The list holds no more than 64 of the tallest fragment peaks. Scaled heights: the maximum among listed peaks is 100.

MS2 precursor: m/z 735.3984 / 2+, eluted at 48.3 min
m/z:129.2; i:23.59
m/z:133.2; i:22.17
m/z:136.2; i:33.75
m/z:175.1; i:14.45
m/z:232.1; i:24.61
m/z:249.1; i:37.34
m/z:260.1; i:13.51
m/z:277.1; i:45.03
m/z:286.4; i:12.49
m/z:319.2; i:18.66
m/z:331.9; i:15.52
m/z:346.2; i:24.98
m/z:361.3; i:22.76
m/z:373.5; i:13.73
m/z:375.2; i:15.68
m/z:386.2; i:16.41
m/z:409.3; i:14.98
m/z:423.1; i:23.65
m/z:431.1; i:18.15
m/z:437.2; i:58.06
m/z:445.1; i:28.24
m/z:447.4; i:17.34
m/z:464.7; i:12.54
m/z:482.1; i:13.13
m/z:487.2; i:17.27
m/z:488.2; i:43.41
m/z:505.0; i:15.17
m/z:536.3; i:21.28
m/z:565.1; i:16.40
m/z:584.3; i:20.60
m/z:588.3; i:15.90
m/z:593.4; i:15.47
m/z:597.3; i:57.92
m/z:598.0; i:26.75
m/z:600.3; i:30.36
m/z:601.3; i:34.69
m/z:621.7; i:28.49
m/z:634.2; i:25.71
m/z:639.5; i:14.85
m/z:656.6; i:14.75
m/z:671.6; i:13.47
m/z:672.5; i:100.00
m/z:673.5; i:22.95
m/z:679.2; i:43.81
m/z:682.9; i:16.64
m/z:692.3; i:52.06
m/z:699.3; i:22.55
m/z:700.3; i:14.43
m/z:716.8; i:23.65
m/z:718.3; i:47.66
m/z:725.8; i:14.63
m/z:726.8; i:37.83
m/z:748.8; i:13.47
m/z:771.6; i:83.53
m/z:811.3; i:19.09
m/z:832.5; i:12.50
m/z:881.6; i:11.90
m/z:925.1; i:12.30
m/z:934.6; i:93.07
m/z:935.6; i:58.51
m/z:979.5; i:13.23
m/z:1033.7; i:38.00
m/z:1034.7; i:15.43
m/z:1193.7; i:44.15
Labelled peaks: 136.2 [Y immonium]; 175.1 [y1]; 249.1 [a2]; 277.1 [b2]; 386.2 [y7++]; 409.3 [a3]; 431.1 [y3]; 437.2 [b3]; 488.2 [y4]; 536.3 [b4]; 584.3 [y5-NH3]; 597.3 [y10++]; 601.3 [y5]; 672.5 [y6]; 673.5 [y6 M+1]; 679.2 [y11++]; 699.3 [b5]; 726.8 [precursor-H2O++]; 771.6 [y7]; 934.6 [y8]; 935.6 [y8 M+1]; 1033.7 [y9]; 1034.7 [y9 M+1]; 1193.7 [y10]
Best hit: LYC(+57.02)VYVAIGQKR - 99%
Mods: carbamidomethylation on C3; Calculated monoisotopic mass: 1468.7861 Da; Cleavages seen: 10 of 11; From protein: ATP synthase subunit alpha (atpA, A9W2R3); Position in protein: 199-210; Observed mass: 1468.782 Da; Residues whose order the peaks leave open: Q10-K11

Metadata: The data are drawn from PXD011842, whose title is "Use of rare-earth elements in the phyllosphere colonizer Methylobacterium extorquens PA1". Taxonomy: Methylorubrum extorquens PA1. Sample details: strain: PA1; material: bacterial cells; setting: in planta (Arabidopsis thaliana phyllosphere). For digestion, trypsin was used. The peptide ions were fragmented by HCD; the mass spectrometer was Orbitrap Fusion. MS2 resolution: low (0.5 m/z tolerance).